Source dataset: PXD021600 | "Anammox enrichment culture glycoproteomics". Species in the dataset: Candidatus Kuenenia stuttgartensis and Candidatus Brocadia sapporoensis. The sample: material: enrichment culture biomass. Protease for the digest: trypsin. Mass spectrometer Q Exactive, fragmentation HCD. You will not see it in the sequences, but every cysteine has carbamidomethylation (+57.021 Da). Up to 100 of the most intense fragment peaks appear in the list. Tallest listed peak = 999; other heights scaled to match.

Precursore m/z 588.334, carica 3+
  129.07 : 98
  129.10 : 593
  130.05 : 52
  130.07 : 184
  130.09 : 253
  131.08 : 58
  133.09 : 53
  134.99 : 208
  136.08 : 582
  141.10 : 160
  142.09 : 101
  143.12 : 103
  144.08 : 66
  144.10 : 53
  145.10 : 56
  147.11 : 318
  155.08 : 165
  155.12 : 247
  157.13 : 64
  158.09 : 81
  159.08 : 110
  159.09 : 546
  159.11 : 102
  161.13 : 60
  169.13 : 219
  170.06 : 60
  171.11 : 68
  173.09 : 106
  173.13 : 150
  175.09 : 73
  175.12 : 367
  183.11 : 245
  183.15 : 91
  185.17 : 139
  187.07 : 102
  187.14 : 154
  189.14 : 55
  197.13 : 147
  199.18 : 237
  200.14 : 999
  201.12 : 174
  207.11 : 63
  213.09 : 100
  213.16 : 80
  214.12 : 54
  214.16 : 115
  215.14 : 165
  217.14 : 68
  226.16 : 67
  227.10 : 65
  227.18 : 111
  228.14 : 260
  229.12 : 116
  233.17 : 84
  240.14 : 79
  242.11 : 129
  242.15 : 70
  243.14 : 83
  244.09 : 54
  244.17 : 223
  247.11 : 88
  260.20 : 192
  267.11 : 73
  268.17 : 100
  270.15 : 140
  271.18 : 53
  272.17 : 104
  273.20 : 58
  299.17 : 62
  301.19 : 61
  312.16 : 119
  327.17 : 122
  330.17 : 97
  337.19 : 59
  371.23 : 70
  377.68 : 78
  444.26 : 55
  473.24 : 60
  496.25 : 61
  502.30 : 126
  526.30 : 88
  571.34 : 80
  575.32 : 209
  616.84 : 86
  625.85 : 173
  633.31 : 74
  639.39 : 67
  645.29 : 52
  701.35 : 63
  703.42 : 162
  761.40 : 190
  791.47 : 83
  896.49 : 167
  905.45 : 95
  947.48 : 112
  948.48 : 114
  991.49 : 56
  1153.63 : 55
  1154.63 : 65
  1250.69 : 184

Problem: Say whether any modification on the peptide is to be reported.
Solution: Nope.

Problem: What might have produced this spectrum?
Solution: NIATLPGSLGEALHELK (0.99)

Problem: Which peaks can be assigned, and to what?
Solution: 200.14 = a2; 129.10 = y1-H2O; 147.11 = y1; 228.14 = b2; 130.09 = y1-NH3; 260.20 = y2; 1250.69 = y12; 625.85 = y12++; 896.49 = y8; 242.11 = internal PGS; 268.17 = internal LPG; 526.30 = y4; 616.84 = y12-H2O++; 371.23 = y3-H2O; 639.39 = y5; 1154.63 = y11 13C; 299.17 = b3; 1153.63 = y11; 271.18 = a3

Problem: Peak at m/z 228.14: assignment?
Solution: m/z 228.14 is identified as b2, representing the first 2 residues (NI), charge 1+.

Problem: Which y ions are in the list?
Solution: y1, y2, y4, y5, y8, y11 and y12.

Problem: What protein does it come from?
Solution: Glutamine synthetase (glnA_2, A0A2C9CBX8, Kuenenia stuttgartiensis), residues 388 to 404.